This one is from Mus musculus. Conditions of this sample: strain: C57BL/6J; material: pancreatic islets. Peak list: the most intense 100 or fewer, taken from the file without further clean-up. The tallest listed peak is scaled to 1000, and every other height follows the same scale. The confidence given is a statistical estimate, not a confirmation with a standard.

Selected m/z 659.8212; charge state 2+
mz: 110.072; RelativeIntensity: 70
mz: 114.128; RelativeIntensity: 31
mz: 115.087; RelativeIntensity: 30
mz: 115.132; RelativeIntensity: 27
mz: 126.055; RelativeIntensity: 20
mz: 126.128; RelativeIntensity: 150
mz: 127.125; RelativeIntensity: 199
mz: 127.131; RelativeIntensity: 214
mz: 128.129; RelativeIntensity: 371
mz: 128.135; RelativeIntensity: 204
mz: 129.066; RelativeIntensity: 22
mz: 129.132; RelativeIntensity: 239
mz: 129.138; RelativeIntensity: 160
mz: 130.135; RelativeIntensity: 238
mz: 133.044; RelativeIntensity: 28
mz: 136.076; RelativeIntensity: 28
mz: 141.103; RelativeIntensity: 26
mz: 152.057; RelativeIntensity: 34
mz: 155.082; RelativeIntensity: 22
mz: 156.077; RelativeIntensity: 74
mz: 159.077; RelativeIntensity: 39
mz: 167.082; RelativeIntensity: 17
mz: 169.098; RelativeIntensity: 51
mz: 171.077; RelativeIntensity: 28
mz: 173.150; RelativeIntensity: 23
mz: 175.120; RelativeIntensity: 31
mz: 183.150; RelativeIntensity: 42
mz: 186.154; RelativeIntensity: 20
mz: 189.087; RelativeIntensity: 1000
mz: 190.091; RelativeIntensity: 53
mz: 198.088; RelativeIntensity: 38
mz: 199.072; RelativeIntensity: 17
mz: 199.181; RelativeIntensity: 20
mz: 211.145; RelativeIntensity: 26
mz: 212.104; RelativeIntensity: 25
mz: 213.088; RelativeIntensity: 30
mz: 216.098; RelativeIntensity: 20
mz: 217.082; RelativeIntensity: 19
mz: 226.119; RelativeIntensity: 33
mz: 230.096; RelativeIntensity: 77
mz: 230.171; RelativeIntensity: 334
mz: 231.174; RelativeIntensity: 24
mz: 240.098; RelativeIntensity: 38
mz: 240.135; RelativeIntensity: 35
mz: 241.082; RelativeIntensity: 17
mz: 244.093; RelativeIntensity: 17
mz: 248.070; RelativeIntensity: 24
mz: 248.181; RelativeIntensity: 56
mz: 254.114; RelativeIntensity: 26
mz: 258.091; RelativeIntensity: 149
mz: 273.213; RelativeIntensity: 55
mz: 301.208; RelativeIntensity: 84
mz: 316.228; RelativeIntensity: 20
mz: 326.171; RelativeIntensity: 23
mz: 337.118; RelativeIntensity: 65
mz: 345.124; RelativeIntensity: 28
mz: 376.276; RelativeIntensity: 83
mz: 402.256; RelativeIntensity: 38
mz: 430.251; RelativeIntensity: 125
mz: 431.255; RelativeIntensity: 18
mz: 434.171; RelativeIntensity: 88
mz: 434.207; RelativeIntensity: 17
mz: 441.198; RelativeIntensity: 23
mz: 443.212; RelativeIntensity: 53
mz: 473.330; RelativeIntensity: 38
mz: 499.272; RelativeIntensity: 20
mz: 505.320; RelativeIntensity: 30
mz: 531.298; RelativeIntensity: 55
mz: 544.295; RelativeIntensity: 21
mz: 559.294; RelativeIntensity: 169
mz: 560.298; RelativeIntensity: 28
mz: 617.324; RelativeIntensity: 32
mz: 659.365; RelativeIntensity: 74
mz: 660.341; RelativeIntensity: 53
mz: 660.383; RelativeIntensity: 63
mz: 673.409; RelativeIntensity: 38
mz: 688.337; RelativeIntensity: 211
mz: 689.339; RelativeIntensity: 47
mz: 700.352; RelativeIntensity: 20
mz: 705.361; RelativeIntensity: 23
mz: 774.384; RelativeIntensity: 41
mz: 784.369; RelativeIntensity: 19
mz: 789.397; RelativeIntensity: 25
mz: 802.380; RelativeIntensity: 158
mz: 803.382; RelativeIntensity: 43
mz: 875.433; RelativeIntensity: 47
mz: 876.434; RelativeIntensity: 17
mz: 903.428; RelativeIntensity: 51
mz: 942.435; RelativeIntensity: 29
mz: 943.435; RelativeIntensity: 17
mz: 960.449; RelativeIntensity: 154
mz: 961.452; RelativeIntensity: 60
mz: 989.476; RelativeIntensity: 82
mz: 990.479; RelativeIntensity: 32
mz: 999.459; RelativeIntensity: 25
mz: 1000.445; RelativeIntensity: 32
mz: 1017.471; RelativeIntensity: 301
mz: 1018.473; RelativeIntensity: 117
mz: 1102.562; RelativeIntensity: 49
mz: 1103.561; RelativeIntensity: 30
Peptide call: [TMT6plex]-AEQ[Deamidated]NETSPGR, strong, 85%
Chemical formula: C50[13C]4H88N15[15N]O22 | Monoisotopic mass: 1317.6364 Da | Precursor error: -6.5 ppm | Share of listed intensity explained: 42% | Neutral mass: 1317.628 Da | Stretches of unproven order: N4-E5, S7-G9
Explained peaks: y1 175.120, b1 301.208, b2 430.251, b3 559.294, b5 802.380, b6 903.428, b5-18 784.369, a1 273.213, a2 402.256, a3 531.298, a5 774.384, a6 875.433, cleaved tag 230.171, tag reporter 126.128, tag reporter 127.125, tag reporter 127.131, tag reporter 128.129, tag reporter 128.135, tag reporter 129.132, tag reporter 129.138, tag reporter 130.135, cleaved tag 13C 231.174, b2 13C 431.255, b3 13C 560.298, b5 13C 803.382, a6 13C 876.434